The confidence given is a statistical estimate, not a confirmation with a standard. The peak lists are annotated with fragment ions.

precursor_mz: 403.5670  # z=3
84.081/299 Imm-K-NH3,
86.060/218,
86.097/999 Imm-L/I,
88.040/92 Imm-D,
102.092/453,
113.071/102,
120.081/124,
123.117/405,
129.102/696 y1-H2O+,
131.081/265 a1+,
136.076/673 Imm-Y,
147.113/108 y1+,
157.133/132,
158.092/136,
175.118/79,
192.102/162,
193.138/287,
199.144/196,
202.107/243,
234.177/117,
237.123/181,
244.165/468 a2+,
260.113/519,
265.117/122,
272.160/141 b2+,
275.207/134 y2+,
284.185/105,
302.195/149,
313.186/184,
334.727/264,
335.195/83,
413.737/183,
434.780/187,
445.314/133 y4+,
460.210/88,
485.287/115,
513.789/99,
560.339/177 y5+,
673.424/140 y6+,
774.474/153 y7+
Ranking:
1) [Carbamidomethyl]-TIYTIDGLKK, probability 60%
Neutral mass: 1207.679 Da

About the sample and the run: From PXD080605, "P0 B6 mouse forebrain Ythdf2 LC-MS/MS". The sample originates from Mus musculus. Experimental condition: strain: C57BL/6; material: forebrain; time: postnatal day 0; genotype: wild type; treatment: Ythdf2 antibody pull-down; extract: co-immunoprecipitation, in-gel digest. Cleaved with trypsin. Instrument: Q Exactive Plus, HCD.